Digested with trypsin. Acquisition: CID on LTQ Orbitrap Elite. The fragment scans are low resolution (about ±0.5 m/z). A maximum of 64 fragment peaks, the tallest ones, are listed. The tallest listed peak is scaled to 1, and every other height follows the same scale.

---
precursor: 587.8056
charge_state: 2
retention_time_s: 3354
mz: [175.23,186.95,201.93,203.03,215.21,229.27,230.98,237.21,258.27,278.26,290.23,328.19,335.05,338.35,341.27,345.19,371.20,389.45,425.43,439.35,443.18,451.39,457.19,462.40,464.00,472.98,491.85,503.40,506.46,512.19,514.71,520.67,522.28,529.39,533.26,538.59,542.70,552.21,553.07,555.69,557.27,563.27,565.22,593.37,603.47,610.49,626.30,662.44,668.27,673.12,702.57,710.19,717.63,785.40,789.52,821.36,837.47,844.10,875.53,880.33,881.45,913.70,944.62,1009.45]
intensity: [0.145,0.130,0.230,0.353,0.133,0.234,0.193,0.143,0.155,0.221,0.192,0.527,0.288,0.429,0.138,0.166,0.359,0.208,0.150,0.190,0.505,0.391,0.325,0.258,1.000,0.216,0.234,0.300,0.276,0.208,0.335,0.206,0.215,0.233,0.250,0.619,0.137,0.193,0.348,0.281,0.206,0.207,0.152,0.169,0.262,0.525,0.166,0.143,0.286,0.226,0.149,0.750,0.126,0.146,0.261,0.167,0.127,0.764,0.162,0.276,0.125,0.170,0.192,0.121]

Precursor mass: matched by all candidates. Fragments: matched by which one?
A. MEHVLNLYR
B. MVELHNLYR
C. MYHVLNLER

B.

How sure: very strong
Peaks accounted for:
175.23: y1
338.35: y2
451.39: y3
702.57: y5
944.62: y7
472.98: y7^2
610.49: b5
837.47: b7
203.03: a2